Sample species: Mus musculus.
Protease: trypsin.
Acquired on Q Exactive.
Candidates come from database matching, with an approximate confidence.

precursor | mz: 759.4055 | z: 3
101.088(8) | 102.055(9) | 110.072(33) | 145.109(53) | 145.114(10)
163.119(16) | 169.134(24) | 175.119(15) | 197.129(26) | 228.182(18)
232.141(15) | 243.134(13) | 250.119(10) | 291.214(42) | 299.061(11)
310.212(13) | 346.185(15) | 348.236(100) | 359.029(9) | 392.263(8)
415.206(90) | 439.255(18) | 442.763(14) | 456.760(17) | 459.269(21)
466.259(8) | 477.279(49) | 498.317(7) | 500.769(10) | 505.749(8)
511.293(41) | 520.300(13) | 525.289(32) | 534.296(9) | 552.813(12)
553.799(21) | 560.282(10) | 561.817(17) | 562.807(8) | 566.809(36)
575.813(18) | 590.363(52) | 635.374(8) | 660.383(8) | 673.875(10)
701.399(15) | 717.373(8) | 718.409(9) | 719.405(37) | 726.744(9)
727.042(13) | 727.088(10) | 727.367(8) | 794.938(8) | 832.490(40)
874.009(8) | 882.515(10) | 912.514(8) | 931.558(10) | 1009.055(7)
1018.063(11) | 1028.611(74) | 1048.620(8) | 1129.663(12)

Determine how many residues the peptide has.
Length: 16 residues.

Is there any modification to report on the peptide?
Yes. Modification list: an iTRAQ 4-plex tag on the N-terminus, phosphorylation on S3, an iTRAQ 4-plex tag on K6 and an iTRAQ 4-plex tag on K16.

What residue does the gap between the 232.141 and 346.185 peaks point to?
For a gap of 114.044, the match is asparagine (N), with residue mass 114.043.

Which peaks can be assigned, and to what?
y1 +K[+144.1021] at 291.21, y2 +G at 348.24, y3 +E at 477.28, y4 +L at 590.36, y5 +E at 719.41, y6 +L at 832.49, y7 +V at 931.56, y8 +P at 1028.61, y9 +T at 1129.66, y13^2 at 882.52, b1 +[+144.1021]-S at 232.14, b2 +N at 346.19, b6^2 at 505.75, y3-H2O at 459.27, y5-H2O at 701.40, y13-NH3^2 at 874.01, b3-H3PO4 at 415.21, b6-H3PO4 at 912.51, b6-H3PO4^2 at 456.76, b7-H3PO4^2 at 525.29, b8-H3PO4^2 at 575.81, b10-H3PO4^2 at 673.88, b12-H3PO4^2 at 794.94, precursor-H3PO4^3 at 726.74, int PV-CO at 169.13, int PV at 197.13, int LE at 243.13, int PVL at 310.21, int PVLE at 439.26, int PQK[+144.1021] at 498.32, int PQK[+144.1021]H at 635.37, E immonium at 102.06, H immonium at 110.07, cleaved tag at 145.11

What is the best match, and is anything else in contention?
  [+144.1021]-SNS[+79.9663]PQK[+144.1021]HTPVLELEGK[+144.1021] [99%]

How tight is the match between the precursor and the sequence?
Calculated m/z 759.4052 implies an error of +0.3 ppm.